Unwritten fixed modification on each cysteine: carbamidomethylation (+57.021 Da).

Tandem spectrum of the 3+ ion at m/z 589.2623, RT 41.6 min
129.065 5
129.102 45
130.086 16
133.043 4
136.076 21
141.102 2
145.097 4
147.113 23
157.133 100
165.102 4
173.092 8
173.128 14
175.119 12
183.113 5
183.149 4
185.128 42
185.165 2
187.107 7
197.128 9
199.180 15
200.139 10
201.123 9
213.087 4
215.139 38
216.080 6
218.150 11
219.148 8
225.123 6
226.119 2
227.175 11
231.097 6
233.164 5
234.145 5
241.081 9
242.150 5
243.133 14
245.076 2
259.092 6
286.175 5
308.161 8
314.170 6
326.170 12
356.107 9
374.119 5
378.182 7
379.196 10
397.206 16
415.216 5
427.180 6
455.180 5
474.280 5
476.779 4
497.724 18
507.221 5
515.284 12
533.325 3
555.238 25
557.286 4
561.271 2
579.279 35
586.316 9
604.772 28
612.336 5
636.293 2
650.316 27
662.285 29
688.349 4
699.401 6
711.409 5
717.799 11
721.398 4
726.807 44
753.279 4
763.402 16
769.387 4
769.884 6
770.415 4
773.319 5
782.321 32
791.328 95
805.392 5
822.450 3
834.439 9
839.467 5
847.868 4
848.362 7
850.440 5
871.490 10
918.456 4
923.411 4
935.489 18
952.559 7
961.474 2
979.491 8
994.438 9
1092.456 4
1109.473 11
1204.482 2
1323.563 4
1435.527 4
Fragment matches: 147.113 (y1); 218.150 (y2); 378.182 (y3); 507.221 (y4); 923.411 (y7); 994.438 (y8); 497.724 (y8 2+); 1109.473 (y9); 555.238 (y9 2+); 604.772 (y10 2+); 1323.563 (y11); 662.285 (y11 2+); 726.807 (y12 2+); 791.328 (y13 2+); 847.868 (y14 2+); 185.128 (b2); 314.170 (b3); 129.102 (y1-H2O); 130.086 (y1-NH3); 200.139 (y2-H2O); 201.123 (y2-NH3); 717.799 (y12-H2O 2+); 782.321 (y13-H2O 2+); 157.133 (a2); 286.175 (a3); 231.097 (int. EE-CO); 241.081 (int. EE-H2O); 245.076 (int. ED); 259.092 (int. EE); 356.107 (int. EED-H2O); 374.119 (int. EED); 133.043 (imm(C(cam))); 848.362 (y14 2+ isotope)
Top hit: ALEEDVDAMREECAK
Conf.: 0.99
Modifications: only the fixed ones
Formula: C70H116N20O29S2
Theoretical neutral mass: 1764.7659 Da
Mass error: -0.4 ppm
Share of listed intensity explained: 55%
Bond coverage: 12 of 14
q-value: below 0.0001
Measured neutral mass: 1764.765 Da
Residues the ladder does not order: M9-E11
Likely co-fragmented peptide: EITALAPSTM[Oxidation]K, 2+, precursor 589.31. Ions: 243.133 (b2); 415.216 (b4); 579.279 (y5); 650.316 (y6); 763.402 (y7); 834.439 (y8); 935.489 (y9)

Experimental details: Sample: Nasonia vitripennis. The enzyme used for digestion was trypsin. Instrument: Q Exactive HF.